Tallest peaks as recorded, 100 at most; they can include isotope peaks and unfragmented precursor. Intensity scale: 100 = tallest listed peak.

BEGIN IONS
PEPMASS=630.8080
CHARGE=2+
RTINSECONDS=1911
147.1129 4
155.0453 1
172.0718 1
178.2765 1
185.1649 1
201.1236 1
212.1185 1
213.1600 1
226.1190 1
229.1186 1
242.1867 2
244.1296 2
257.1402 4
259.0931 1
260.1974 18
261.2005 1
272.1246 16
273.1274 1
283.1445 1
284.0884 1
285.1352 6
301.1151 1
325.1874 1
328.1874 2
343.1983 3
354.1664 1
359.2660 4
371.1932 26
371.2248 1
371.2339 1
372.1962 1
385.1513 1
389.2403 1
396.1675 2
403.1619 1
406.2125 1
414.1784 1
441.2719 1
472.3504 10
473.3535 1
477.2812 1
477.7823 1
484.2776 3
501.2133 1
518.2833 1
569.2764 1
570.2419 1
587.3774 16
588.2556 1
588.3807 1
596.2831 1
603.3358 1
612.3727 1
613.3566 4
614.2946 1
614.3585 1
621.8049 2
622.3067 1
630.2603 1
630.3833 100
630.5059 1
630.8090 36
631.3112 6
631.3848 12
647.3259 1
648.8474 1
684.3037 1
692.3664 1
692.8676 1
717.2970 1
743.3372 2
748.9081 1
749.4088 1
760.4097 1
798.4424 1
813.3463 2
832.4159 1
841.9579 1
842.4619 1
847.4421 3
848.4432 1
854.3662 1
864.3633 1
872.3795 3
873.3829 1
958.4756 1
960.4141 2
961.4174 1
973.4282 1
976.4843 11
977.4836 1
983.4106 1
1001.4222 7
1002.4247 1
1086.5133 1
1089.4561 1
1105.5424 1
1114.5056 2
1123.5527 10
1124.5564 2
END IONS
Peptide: HFESLEEELK (99%)
Intensity explained: 38%; Cleavages seen: 9 of 9; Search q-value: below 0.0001; Stretches of unproven order: none
Fragment assignments:
- 147.1129: y1
- 260.1974: y2
- 389.2403: y3
- 518.2833: y4
- 647.3259: y5
- 760.4097: y6
- 847.4421: y7
- 976.4843: y8
- 1123.5527: y9
- 285.1352: b2
- 414.1784: b3
- 501.2133: b4
- 614.2946: b5
- 743.3372: b6
- 872.3795: b7
- 1001.4222: b8
- 1114.5056: b9
- 242.1867: y2-H2O
- 371.2339: y3-H2O
- 958.4756: y8-H2O
- 1105.5424: y9-H2O
- 396.1675: b3-H2O
- 596.2831: b5-H2O
- 854.3662: b7-H2O
- 983.4106: b8-H2O
- 257.1402: a2
- 973.4282: a8
- 1086.5133: a9
- 621.8049: precursor-H2O^2
- 630.8090: precursor^2
- 201.1236: int SL
- 259.0931: int EE
- 261.2005: y2+i
- 622.3067: precursor-H2O^2+i
- 631.3112: precursor^2+i
- 848.4432: y7+i
- 873.3829: b7+i
- 977.4836: y8+i
- 1002.4247: b8+i
- 1124.5564: y9+i

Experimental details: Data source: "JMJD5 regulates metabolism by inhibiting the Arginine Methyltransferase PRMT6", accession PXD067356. The study's record names Homo sapiens and Mus musculus. The proteins underwent trypsin digestion. Acquired on Orbitrap Fusion Lumos with HCD.